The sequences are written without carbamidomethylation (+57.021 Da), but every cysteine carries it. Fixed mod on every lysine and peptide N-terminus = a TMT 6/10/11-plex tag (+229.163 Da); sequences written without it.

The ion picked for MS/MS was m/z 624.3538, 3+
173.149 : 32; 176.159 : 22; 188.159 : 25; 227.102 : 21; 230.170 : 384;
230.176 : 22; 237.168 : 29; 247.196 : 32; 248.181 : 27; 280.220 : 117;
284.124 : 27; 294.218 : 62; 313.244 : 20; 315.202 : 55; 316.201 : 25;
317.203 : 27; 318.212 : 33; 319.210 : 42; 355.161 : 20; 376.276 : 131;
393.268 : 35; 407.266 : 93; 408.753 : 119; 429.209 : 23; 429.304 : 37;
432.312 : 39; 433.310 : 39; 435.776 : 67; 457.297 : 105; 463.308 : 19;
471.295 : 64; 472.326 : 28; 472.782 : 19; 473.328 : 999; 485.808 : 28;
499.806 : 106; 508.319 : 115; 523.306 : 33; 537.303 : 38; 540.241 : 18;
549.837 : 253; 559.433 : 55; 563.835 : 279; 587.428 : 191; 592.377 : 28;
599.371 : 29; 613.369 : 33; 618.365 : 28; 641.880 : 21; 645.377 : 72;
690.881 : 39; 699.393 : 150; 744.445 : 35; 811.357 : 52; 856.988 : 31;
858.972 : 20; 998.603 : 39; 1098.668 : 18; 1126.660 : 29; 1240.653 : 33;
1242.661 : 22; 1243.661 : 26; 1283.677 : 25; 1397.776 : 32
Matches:
1) KNDQETFSSK	fairly high
Mods: only the fixed ones
Monoisotopic mass: 1870.0405 Da
Share of listed intensity explained: 22%
Backbone bonds with an ion: 6 of 9
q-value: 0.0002
Source protein: EF-hand calcium binding domain 7 (Efcab7, A0A8I5Y0R4)
Explained peaks:
376.276,y1
463.308,y2
587.428,b1
294.218,b1++
408.753,b3++
472.782,b4++
537.303,b5++
559.433,a1
230.170,cleaved tag
Apparently also in the isolation window: KPEGAGQVGDPK (3+), giving y2 473.328, y4 645.377, y5 744.445, b6 998.603, b7 1126.660, y11 1283.677, b10 1397.776

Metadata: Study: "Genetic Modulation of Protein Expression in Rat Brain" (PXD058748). The sample material stems from Rattus norvegicus. Conditions of this sample: material: whole brain. Digestion: trypsin. The peptide ions were fragmented by HCD; the mass spectrometer was Orbitrap Fusion.